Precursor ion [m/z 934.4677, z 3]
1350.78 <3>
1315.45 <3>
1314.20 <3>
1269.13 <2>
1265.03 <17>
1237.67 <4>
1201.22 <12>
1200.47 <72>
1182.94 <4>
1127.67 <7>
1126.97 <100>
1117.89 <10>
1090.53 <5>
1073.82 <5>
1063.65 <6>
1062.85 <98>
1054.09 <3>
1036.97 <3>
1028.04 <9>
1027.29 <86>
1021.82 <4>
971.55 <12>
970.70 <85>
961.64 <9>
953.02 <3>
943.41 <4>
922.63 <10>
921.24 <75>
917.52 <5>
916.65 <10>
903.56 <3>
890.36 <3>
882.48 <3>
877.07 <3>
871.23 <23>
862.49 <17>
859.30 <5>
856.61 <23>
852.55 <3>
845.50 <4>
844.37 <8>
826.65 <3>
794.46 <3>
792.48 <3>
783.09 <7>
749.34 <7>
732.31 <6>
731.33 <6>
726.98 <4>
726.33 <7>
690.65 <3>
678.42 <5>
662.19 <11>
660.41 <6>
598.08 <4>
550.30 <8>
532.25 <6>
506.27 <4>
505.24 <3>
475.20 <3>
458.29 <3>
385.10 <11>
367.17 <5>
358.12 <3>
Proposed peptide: GDTEFQALVEFIEGASYDQLISGRR - strong
Modifications: none; Formula: C123H189N33O42; Precursor error: +5.2 ppm; Explained intensity: 78%; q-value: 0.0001; Protein match: Uncharacterized protein (Tb10.70.4220, Q38BS2); Location: 81-105; Taxon: Trypanosoma brucei; Precursor neutral mass: 2800.381 Da; Residues the ladder does not order: G1-D2, G14-I21, S22-R24
Peak identities: y20 2+ (1126.97), y19 2+ (1062.85), y18 2+ (1027.29), y17 2+ (970.70), y16 2+ (921.24), y21 2+ (1200.47), y15 2+ (856.61), b8 (862.49), y22 2+ (1265.03), b4-H2O (385.10), y12 2+ (662.19), y20-H2O 2+ (1117.89), b9 or y17-H2O 2+ (961.64), b5 (550.30), b8-H2O (844.37), y14 2+ (783.09), b7 (749.34), b6-H2O (660.41), b5-H2O (532.25), b10 (1090.53), b6 (678.42), b11 (1237.67), y23 2+ (1315.45), b24 2+ (1314.20), b12 (1350.78), y4-NH3 (458.29), y4 (475.20)

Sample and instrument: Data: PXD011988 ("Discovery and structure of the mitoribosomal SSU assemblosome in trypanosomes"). Species of origin: Trypanosoma brucei brucei TREU927. Affinity-purified small subunit assembly intermediate of the Trypanosoma brucei mitochondrial ribosome was analysed by LC-MS/MS to inventory mitoribosomal proteins and maturation factors. The inventory supported a cryo-EM structure. No comparison groups are designed. Recorded for this sample: strain: TREU927; material: affinity-purified mitoribosomal small subunit assembly intermediate. Digestion enzyme: trypsin. Spectrometer: LTQ Orbitrap Elite. Fragments were measured at unit resolution, so match them within 0.5 m/z.